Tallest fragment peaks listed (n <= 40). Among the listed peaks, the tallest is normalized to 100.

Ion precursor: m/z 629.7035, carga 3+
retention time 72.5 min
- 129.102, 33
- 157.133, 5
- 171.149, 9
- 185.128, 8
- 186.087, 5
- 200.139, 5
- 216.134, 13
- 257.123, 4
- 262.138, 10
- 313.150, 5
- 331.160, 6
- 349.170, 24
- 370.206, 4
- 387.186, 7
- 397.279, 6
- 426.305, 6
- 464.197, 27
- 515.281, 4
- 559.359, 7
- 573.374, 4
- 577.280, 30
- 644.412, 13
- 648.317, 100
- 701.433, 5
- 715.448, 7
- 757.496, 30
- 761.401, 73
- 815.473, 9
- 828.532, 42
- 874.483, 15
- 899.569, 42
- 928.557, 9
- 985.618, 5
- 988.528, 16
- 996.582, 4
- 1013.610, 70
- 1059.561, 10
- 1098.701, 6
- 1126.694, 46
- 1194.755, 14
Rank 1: VVKVFALAANLIAIDSKD
Match confidence: 0.99
Alternative assignments: none found
PTMs: none
Chemical formula: C87H147N21O25
Share of listed intensity explained: 86%
Bonds covered: 13 of 17
Assignments: 157.133 -> internal AL-CO | 171.149 -> a2 | 185.128 -> internal AL | 186.087 -> internal AN | 216.134 -> internal SK | 257.123 -> internal AAN | 262.138 -> y2 | 331.160 -> y3-H2O | 349.170 -> y3 | 370.206 -> internal LAAN | 387.186 -> internal AIDS | 426.305 -> b4 | 464.197 -> y4 | 573.374 -> b5 | 577.280 -> y5 | 644.412 -> b6 | 648.317 -> y6 | 757.496 -> b7 | 761.401 -> y7 | 828.532 -> b8 | 874.483 -> y8 | 899.569 -> b9 | 985.618 -> a10 | 988.528 -> y9 | 996.582 -> b10-NH3 | 1013.610 -> b10 | 1059.561 -> y10 | 1098.701 -> a11 | 1126.694 -> b11

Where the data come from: Biological source: Bos taurus. The spectra come from peptides that were not subjected to protease digestion.